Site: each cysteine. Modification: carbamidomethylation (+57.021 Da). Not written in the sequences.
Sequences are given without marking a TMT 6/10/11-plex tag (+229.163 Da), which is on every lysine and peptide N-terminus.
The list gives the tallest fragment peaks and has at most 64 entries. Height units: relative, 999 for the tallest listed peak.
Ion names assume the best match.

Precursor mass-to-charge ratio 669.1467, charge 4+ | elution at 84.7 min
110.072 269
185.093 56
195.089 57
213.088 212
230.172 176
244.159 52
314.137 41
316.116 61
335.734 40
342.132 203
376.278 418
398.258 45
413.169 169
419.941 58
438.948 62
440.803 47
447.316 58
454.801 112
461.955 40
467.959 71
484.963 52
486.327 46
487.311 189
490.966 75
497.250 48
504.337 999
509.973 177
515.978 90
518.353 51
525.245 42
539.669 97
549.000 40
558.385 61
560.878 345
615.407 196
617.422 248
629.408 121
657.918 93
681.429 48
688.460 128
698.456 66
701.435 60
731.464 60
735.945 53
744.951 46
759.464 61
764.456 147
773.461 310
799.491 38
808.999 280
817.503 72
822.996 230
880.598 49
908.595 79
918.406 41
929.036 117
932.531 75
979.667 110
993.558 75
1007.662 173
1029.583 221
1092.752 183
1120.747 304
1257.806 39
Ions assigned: {"376.278": "y1 +K", "504.337": "y2 +Q", "617.422": "y3 +I", "688.460": "y4 +A", "817.503": "y5 +E", "932.531": "y6 +D", "1029.583": "y7 +P", "698.456": "b4", "398.258": "b5²⁺ +P", "908.595": "b6 +I", "454.801": "b6²⁺", "1007.662": "b7 +V", "1120.747": "b8 +L", "560.878": "b8²⁺", "1257.806": "b9 +H", "629.408": "b9²⁺", "419.941": "b9³⁺", "657.918": "b10²⁺ +G", "438.948": "b10³⁺", "701.435": "b11²⁺ +S", "467.959": "b11³⁺", "744.951": "b12²⁺ +S", "773.461": "b13²⁺ +G", "515.978": "b13³⁺", "822.996": "b14²⁺ +V", "549.000": "b14³⁺", "929.036": "b16²⁺ +PD", "993.558": "b17²⁺ +E", "486.327": "y2-H2O", "487.311": "y2-NH3", "244.159": "y2-NH3²⁺", "799.491": "y5-H2O", "681.429": "b4-NH3", "735.945": "b12-H2O²⁺", "764.456": "b13-H2O²⁺", "880.598": "a6", "979.667": "a7", "1092.752": "a8", "185.093": "internal PD-CO", "195.089": "internal HG", "213.088": "internal PD", "316.116": "internal DEA", "342.132": "internal PDE", "413.169": "internal PDEA", "110.072": "imm H", "230.172": "whole tag"}
Top hit: RVNVPIVLHGSSGVPDEAIQK
Confidence in the match: secure
Modifications: only the fixed ones | Theoretical neutral mass: 2672.5379 Da | Cleavages seen: 17 of 20 | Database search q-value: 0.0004 | Source protein: Fructose-1,6-bisphosphate aldolase, class II (Dhaf_4839, B8FZ82) | Residues: 200-220 | Species: Desulfitobacterium hafniense | Precursor neutral mass: 2672.558 Da

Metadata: Organism of origin: Desulfitobacterium hafniense DCB-2. The sample: strain: DCB-2; material: cells; extract: OFF-Gel peptide fraction; fraction: 09. Protein digestion was performed with trypsin. MS instrument: Orbitrap Fusion Lumos | fragmentation: HCD.